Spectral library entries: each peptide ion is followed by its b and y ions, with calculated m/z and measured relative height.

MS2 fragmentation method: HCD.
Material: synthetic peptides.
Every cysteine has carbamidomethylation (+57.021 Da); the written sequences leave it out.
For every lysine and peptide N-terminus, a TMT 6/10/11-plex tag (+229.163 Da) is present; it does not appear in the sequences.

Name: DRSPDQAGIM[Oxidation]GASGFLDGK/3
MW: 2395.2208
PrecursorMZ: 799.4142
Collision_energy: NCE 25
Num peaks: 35
345.197 9 b1
376.276 5 y1
400.709 91 b5 2+
404.742 2 y5 2+
433.297 80 y2
476.769 2 y7 2+
500.256 8 b7 2+
528.767 4 b8 2+
540.798 6 y9 2+
548.324 37 y3
585.309 25 b9 2+
614.316 8 y10 2+
658.827 30 b10 2+
661.408 32 y4
687.338 9 b11 2+
722.856 40 b12 2+
734.887 4 y13 2+
766.372 33 b13 2+
794.883 16 b14 2+
808.477 11 y5
865.498 29 y6
868.417 34 b15 2+
904.956 3 y16 2+
924.959 33 b16 2+
952.530 38 y7
982.473 100 b17 2+
999.506 6 b7
1023.567 5 y8
1026.523 12 y18 2+
1080.589 25 y9
1169.611 8 b9
1227.624 9 y10
1316.647 4 b10
1444.705 4 b12
1596.825 20 y14

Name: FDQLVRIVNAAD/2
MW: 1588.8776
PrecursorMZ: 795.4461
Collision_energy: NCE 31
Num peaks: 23
134.045 1 y1
205.082 4 y2
276.119 2 y3
377.239 13 b1
390.162 4 y4
492.266 64 b2
494.793 16 b6 2+
551.335 10 b7 2+
600.869 18 b8 2+
620.324 8 b3
657.890 34 b9 2+
693.409 53 b10 2+
728.927 100 b11 2+
733.408 15 b4
758.416 7 y7
832.477 10 b5
857.484 6 y8
970.568 6 y9
988.578 2 b6
1098.627 31 y10
1101.662 2 b7
1200.730 3 b8
1213.654 12 y11

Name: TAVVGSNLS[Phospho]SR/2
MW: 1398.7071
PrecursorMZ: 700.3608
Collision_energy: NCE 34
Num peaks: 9
175.119 72 y1
262.151 55 y2
331.218 63 b1
402.255 79 b2
501.323 100 b3
600.392 57 b4
657.413 31 b5
744.445 20 b6
858.488 37 b7

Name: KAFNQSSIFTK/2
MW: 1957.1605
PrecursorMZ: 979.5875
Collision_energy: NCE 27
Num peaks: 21
376.276 96 y1
477.323 77 y2
587.428 100 b1
624.392 85 y3
658.465 44 b2
667.895 22 b8 2+
737.476 20 y4
741.429 31 b9 2+
791.953 32 b10 2+
805.534 26 b3
824.508 20 y5
911.540 35 y6
919.577 26 b4
1134.667 17 b6
1153.641 25 y8
1221.699 14 b7
1300.710 21 y9
1334.783 36 b8
1371.747 45 y10
1481.852 23 b9
1582.899 14 b10

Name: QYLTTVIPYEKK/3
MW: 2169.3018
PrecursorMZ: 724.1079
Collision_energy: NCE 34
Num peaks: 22
358.229 25 b1
367.270 14 y2 2+
376.276 10 y1
431.792 3 y3 2+
521.292 15 b2
561.850 100 y5 2+
618.392 20 y6 2+
634.376 15 b3
667.926 6 y7 2+
733.534 5 y2
735.424 12 b4
768.974 13 y9 2+
825.516 8 y10 2+
836.472 20 b5
862.576 3 y3
898.024 5 b11 2+
907.047 14 y11 2+
935.540 25 b6
1025.640 5 y4
1048.624 17 b7
1122.692 48 y5
1235.776 5 y6

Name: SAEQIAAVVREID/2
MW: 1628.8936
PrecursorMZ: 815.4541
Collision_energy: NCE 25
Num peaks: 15
317.202 7 b1
388.239 6 b2
517.282 14 b3
532.273 8 y4
627.872 23 b10 2+
631.341 7 y5
645.341 11 b4
692.393 27 b11 2+
730.409 6 y6
748.935 100 b12 2+
758.425 27 b5
801.446 15 y7
829.462 9 b6
872.484 10 y8
900.499 6 b7

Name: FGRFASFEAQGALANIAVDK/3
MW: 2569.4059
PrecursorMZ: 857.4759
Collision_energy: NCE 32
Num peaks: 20
376.276 78 y1
491.303 39 y2
586.309 22 b8 2+
590.361 43 b3
621.827 9 b9 2+
661.408 100 y4
685.856 30 b10 2+
714.367 52 b11 2+
749.886 91 b12 2+
774.492 22 y5
806.428 70 b13 2+
841.946 52 b14 2+
888.535 35 y6
898.968 57 b15 2+
955.510 17 b16 2+
959.572 30 y7
991.033 13 y17 2+
1072.656 13 y8
1098.076 4 b19 2+
1171.610 9 b8

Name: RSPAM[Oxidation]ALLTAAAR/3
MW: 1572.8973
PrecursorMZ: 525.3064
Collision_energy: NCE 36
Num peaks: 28
175.119 67 y1
193.639 10 b1 2+
237.155 12 b2 2+
246.156 5 y2
301.685 1 y6 2+
317.193 13 y3
321.200 11 b4 2+
386.271 4 b1
388.230 33 y4
394.718 21 b5 2+
430.237 15 b6 2+
486.779 23 b7 2+
489.278 100 y5
543.321 23 b8 2+
570.356 2 b3
593.844 23 b9 2+
602.362 95 y6
629.363 20 b10 2+
641.393 7 b4
664.882 12 b11 2+
700.400 5 b12 2+
715.446 34 y7
786.483 31 y8
859.466 5 b6
933.519 2 y9
972.550 3 b7
1085.634 1 b8
1101.609 2 y11

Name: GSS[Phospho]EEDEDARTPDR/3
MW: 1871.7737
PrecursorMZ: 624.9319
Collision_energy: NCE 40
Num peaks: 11
175.119 68 y1
287.192 5 b1
358.196 100 y6 2+
374.224 4 b2
387.199 10 y3
415.709 6 y7 2+
480.231 21 y8 2+
488.246 15 y4
537.744 8 y9 2+
602.265 9 y10 2+
666.787 3 y11 2+

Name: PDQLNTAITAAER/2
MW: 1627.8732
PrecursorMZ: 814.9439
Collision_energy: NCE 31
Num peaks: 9
175.119 50 y1
442.250 100 b2
570.308 20 b3
683.393 10 b4
797.435 10 b5
946.495 10 y9
969.520 20 b7
1082.604 10 b8
1187.638 30 y11

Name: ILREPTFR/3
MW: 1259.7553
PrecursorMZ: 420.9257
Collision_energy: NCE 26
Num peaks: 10
175.119 33 y1
260.648 17 y4 2+
306.723 33 b3 2+
343.254 33 b1
371.245 50 b4 2+
423.235 17 y3
470.295 33 b6 2+
520.288 100 y4
543.829 33 b7 2+
649.330 33 y5